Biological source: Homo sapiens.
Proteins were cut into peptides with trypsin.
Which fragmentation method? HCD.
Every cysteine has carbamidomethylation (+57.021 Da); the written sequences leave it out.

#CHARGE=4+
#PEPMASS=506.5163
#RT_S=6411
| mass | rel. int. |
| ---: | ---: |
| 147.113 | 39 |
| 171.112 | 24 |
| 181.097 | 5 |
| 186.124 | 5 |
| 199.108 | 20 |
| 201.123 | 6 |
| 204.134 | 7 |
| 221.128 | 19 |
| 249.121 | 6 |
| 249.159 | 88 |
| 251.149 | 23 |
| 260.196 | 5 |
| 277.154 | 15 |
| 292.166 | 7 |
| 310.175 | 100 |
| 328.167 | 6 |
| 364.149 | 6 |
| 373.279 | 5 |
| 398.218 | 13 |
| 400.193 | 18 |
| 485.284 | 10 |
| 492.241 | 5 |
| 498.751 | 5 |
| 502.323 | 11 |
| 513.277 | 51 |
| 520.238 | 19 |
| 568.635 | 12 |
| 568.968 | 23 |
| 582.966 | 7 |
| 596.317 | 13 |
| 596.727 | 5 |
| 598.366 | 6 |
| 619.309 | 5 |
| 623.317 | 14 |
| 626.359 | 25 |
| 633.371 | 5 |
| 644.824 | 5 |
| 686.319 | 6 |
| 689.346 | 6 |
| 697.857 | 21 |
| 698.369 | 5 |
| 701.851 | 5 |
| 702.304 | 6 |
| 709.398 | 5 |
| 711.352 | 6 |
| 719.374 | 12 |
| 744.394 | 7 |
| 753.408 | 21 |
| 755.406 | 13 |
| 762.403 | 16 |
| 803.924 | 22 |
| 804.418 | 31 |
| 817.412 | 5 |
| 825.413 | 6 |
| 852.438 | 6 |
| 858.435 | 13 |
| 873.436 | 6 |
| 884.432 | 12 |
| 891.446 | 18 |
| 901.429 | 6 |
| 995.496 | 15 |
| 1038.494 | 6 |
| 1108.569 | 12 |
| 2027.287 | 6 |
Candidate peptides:
#1 [+43.0058]-IYPTFLHLHGKTFDYK: 99%
Modifications: carbamylation on the N-terminus
Explained intensity: 36%
Bond coverage: 9 of 15
From protein: FACT complex subunit SSRP1 (SSRP1, Q08945)
Species: Homo sapiens
Observed mass: 2022.036 Da
Peak identities:
147.113 y1+
292.166 a2+
310.175 y2+
364.149 TFD internal
398.218 FLH internal
492.241 KTFD internal
568.635 y14+++
568.968 y14+++ iso1
596.317 PTFLH internal
623.317 y10++
709.398 PTFLHL internal
744.394 y12-H2O++
753.408 y12++
803.924 y13++
852.438 y14++
858.435 y7+
995.496 y8+
1108.569 y9+